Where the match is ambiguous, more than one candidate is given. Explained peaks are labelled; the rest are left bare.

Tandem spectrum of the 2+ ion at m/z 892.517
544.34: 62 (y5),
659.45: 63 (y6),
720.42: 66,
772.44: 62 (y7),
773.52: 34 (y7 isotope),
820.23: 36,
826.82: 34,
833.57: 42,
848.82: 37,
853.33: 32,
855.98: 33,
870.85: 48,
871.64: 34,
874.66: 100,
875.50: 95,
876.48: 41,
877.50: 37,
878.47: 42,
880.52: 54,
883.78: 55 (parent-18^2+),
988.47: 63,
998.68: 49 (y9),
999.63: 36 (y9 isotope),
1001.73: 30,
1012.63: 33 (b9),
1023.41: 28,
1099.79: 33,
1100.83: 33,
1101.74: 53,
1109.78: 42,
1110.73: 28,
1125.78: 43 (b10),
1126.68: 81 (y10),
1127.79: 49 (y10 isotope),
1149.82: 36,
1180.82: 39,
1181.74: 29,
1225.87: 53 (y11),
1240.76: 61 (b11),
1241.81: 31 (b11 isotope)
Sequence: KNTSQVQILIDNLLGK
Confidence: 90%
Modified residues: none
Formula: C78H138N22O25
Intensity explained: 38%
Backbone bonds with an ion: 6 of 15
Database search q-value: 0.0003
Neutral mass: 1783.019 Da
Order not shown by the fragments: K1-Q5, N12-K16

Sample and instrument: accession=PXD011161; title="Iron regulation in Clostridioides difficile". Sample source (organism): Clostridioides difficile 050-P50-2011. Recorded for this sample: material: cells (cytoplasmic proteome); genotype: wild type; treatment: low iron; dose: 0.2 µM iron; time: exponential growth phase; medium: Clostridium difficile minimal medium (CDMM). Proteolysis: trypsin. Acquisition details: instrument LTQ Orbitrap Elite, fragmentation CID. Fragment m/z values are accurate only to about 0.5.